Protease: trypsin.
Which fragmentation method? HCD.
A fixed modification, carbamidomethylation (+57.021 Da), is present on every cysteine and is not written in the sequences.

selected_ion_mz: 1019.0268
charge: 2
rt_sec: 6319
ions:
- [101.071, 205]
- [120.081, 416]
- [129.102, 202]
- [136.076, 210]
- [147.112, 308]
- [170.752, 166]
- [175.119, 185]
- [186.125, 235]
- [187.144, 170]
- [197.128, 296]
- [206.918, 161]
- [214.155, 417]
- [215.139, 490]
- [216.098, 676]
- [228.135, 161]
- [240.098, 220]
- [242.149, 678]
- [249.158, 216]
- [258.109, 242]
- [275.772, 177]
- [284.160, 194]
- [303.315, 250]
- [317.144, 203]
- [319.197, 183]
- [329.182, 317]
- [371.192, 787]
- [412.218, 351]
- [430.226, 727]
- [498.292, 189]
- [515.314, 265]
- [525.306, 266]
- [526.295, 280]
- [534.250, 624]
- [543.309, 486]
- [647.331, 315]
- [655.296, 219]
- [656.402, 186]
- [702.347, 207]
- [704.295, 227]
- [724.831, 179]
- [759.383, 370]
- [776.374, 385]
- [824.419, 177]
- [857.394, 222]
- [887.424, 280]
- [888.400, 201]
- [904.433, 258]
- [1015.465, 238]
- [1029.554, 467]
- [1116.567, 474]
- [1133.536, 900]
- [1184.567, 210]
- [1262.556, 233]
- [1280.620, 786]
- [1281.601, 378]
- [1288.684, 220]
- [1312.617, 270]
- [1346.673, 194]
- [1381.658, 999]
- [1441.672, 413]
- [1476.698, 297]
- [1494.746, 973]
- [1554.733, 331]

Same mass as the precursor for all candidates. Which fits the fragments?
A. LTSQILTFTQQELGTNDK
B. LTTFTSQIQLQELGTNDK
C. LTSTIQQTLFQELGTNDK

Answer: A
Number of matched b and y ions: 13 for A, 6 for B and 6 for C.

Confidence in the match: 99%
Peak assignments: 1381.658: y12, 1494.746: y13, 1133.536: y10, 371.192: internal QEL, 1280.620: y11, 430.226: b4, 242.149: internal QI, 216.098: internal SQ, 534.250: y5, 215.139: b2, 543.309: b5, 214.155: internal QI-CO, 120.081: imm. F, 776.374: y7, 412.218: b4-H2O, 329.182: internal SQI, 647.331: y6, 147.112: y1, 197.128: b2-H2O, 525.306: b5-H2O, 515.314: a5, 904.433: y8, 258.109: internal QE, 1015.465: y9-NH3, 240.098: internal QE-H2O, 101.071: imm. Q, 317.144: internal TSQ, 129.102: y1-H2O, 284.160: b3-H2O, 656.402: b6, 187.144: a2